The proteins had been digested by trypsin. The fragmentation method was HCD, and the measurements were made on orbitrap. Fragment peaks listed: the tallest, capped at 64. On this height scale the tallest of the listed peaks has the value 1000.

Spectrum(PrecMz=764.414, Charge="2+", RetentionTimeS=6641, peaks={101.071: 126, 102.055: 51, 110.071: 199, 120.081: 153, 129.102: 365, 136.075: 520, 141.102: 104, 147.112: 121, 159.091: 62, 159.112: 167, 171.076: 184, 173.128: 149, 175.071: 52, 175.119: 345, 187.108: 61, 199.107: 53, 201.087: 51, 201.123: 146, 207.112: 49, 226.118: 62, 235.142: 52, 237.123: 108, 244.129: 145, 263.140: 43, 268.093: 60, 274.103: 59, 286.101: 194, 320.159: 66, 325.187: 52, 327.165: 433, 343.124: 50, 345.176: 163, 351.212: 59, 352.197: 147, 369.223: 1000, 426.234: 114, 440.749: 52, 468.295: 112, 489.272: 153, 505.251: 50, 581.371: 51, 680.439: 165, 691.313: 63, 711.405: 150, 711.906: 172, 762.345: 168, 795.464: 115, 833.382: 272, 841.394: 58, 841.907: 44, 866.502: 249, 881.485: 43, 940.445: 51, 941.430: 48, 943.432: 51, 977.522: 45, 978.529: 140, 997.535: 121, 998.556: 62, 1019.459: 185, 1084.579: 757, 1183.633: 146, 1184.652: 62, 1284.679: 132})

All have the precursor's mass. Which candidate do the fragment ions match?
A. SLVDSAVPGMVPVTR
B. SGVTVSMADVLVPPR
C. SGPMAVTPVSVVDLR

Answer: B
Matched fragment ions of the b and y series: 2 for A, 13 for B and 1 for C.

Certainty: 99%
Interpreted peaks: 369.223 -> y3, 1084.579 -> y10, 327.165 -> b4-H2O, 175.119 -> y1, 866.502 -> y8, 711.906 -> y14-H2O^2, 159.112 -> internal-VS-CO, 680.439 -> y6, 345.176 -> b4, 173.128 -> internal-VT-CO, 352.197 -> y3-NH3, 1183.633 -> y11, 201.123 -> internal-VT, 244.129 -> b3, 1284.679 -> y12, 997.535 -> y9, 795.464 -> y7, 426.234 -> b5-H2O, 468.295 -> y4, 226.118 -> b3-H2O, 187.108 -> internal-VS, 351.212 -> y3-H2O, 581.371 -> y5